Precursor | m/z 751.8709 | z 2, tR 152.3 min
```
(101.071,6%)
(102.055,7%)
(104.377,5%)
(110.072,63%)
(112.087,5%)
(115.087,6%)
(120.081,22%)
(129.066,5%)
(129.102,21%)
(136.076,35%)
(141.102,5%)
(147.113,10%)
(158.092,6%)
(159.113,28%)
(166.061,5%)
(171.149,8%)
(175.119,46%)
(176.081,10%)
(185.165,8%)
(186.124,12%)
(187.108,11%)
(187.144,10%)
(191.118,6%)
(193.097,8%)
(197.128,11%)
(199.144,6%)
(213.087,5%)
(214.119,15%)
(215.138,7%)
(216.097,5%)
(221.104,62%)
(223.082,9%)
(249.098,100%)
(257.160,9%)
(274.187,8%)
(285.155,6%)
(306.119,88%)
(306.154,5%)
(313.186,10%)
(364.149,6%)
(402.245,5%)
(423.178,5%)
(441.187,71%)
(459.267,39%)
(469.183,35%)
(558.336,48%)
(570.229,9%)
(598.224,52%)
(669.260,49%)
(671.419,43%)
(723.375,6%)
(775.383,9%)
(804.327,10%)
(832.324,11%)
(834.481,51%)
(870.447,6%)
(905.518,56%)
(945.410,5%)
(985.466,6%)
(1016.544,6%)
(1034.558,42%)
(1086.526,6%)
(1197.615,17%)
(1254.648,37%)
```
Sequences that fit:
* [Gln->pyro-Glu]-QHGYEAYIVGGAVR (99%)
Mods: cyclisation to pyroglutamate on the N-terminus; Molecular formula: C68H99N19O20; Theoretical neutral mass: 1501.7314 Da; Explained intensity: 80%; Bond coverage: 11 of 13; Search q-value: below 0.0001; Organism: Bordetella bronchiseptica; Precursor neutral mass: 1501.727 Da; Order not shown by the fragments: Q1-H2, G11-A12
Explained peaks:
- b2, 249.10
- b3, 306.12
- a4, 441.19
- immonium H, 110.07
- a2, 221.10
- y9, 905.52
- b5, 598.22
- y8, 834.48
- b6, 669.26
- y6, 558.34
- y1, 175.12
- y7, 671.42
- y10, 1034.56
- y5, 459.27
- y12, 1254.65
- b4, 469.18
- immonium Y, 136.08
- y11, 1197.62
- internal-VGG, 214.12
- b7, 832.32
- a7, 804.33
- a5, 570.23
- y2-NH3, 257.16
- y2, 274.19
- immonium E, 102.06
- internal-YEA, 364.15
- y10-H2O, 1016.54
- immonium Q, 101.07
- internal-VGGA, 285.16
- y1-NH3, 158.09
- y4, 402.25
- internal-GA, 129.07
- b8, 945.41
- immonium R-NH3, 112.09

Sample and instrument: The sample was prepared from Bordetella bronchiseptica. Peptides were produced with trypsin as the protease. The instrument was Q Exactive.